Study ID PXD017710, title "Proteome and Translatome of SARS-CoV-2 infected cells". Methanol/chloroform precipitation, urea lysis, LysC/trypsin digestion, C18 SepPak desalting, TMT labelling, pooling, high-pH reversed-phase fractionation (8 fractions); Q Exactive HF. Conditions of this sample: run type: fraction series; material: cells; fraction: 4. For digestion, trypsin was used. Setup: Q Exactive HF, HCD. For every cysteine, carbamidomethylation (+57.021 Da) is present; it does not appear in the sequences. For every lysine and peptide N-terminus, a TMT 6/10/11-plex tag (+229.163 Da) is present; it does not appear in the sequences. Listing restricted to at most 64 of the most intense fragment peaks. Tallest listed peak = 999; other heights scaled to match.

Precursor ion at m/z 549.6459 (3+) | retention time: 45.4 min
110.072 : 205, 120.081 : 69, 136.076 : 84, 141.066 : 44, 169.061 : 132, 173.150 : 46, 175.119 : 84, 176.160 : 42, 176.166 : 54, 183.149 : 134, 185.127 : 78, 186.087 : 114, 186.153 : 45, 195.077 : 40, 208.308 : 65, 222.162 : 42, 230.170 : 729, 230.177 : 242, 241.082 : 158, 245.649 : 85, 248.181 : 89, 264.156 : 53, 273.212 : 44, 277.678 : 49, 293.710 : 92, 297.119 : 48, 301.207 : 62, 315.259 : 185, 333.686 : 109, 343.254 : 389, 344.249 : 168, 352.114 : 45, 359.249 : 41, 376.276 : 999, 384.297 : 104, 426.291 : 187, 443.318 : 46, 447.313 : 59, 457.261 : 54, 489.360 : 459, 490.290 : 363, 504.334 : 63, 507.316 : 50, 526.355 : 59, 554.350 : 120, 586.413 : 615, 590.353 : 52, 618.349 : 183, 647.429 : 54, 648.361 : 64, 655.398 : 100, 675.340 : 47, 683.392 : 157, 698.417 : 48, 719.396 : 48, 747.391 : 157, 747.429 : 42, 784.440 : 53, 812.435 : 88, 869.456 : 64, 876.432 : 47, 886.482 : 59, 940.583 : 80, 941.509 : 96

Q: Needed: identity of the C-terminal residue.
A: K, that is, lysine.

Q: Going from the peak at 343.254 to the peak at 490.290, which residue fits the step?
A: The difference is 147.036, which corresponds to methionine (M) with oxidation, residue mass 147.035.

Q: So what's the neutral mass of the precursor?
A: 1645.916 Da, i.e. (m/z − 1.00728) × 3.

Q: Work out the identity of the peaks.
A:
- y1, 376.276
- y2, 489.360
- y3, 586.413
- y3^2, 293.710
- b1, 343.254
- b2, 490.290
- b3, 618.349
- b4, 747.391
- b5, 876.432
- y1-17, 359.249
- b2-64, 426.291
- b3-64, 554.350
- b4-64, 683.392
- b5-64, 812.435
- b6-64, 869.456
- a1, 315.259
- a3, 590.353
- a4, 719.396
- internal GQ, 186.087
- whole tag, 230.170

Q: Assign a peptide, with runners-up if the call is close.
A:
#1 IM[+15.9949]QEEGQPLK - 99%